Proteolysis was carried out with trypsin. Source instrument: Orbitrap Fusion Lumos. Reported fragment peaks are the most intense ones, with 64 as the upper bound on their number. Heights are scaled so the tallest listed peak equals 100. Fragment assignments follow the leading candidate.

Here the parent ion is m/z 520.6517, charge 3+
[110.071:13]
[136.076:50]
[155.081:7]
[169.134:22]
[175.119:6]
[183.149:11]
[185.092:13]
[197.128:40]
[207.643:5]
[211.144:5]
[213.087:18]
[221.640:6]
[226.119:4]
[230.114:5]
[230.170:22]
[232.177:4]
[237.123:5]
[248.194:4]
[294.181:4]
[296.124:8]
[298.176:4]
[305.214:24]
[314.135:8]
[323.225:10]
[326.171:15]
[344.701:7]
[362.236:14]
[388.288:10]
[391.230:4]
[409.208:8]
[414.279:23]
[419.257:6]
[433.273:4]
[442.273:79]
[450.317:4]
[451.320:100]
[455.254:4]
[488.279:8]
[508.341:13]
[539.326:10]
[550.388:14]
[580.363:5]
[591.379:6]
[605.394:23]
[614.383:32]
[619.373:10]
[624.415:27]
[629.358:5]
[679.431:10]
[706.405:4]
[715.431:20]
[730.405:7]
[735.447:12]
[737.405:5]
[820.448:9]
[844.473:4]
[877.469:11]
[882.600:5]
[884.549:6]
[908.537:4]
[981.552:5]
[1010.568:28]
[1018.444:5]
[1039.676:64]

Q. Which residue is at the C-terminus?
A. The residue is lysine (K).

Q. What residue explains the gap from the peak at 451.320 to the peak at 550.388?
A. The residue matching the gap of 99.068 is valine (V), residue mass 99.068.

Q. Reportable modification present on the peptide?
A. Yes, it carries a TMTpro tag on the N-terminus and a TMTpro tag on K8.

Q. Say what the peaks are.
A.
110.071,imm H
221.640,b1++
305.214,cleaved tag
414.279,a1+
442.273,b1+
451.320,y1+
539.326,b2+
550.388,y2+
624.415,a3+
679.431,y3+
735.447,b4-H2O+
908.537,y5+
1010.568,b6+

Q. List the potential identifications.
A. (tmtpro)-HPLTQEVK(tmtpro)
ID confidence: almost certain
Other contenders: none close

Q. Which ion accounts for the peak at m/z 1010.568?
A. m/z 1010.568 is due to b6+, that is, the first 6 residues (HPLTQE), charge 1+.